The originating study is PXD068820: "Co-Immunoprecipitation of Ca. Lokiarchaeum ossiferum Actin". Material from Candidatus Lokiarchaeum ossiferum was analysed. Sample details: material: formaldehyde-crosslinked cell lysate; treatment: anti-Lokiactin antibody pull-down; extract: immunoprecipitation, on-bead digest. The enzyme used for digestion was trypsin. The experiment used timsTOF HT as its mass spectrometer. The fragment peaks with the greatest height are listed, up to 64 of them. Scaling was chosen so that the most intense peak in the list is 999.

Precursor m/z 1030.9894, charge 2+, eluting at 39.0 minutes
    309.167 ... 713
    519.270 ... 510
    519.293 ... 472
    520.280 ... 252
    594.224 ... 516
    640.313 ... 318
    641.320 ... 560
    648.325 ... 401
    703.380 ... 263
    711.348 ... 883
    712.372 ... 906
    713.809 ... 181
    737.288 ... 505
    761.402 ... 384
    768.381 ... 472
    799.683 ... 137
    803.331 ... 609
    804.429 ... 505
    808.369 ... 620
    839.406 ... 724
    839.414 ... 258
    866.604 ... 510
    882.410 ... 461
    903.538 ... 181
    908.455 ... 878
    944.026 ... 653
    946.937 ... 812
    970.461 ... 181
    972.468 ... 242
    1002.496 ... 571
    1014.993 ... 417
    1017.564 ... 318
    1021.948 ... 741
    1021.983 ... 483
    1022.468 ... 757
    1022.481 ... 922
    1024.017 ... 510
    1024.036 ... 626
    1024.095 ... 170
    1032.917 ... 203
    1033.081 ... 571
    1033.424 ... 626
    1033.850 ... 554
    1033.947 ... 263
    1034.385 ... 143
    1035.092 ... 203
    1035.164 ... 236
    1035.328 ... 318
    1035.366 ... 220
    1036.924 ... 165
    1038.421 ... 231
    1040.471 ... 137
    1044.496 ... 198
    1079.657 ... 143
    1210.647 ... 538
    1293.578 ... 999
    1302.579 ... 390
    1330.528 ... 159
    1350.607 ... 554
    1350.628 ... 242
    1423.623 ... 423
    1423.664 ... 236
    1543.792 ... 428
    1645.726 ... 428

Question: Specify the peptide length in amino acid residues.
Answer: The peptide has 21 residues.

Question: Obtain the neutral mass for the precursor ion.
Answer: 2059.964 Da, calculated as (m/z − 1.00728) × 2.

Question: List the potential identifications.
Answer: GLQFGHAGAMAGSDLETAEAK
ID confidence: almost certain
Close rivals: none found

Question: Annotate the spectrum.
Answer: 519.270 -> y5; 640.313 -> b6; 648.325 -> y6; 711.348 -> b7; 761.402 -> y7; 768.381 -> b8; 808.369 -> y17^2; 839.414 -> b9; 970.461 -> b10; 1002.496 -> y20^2; 1021.983 -> parent-H2O^2; 1022.481 -> parent-NH3^2; 1293.578 -> y13; 1350.628 -> y14

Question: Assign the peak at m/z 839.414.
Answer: The ion at m/z 839.414 is b9, corresponding to the first 9 residues (GLQFGHAGA), charge 1+.

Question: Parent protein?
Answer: ATP citrate synthase (NEF87_000072, A0ABY6HJT3), residues 271 to 291.

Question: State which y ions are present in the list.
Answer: y5, y6, y7, y13, y14, y17 and y20.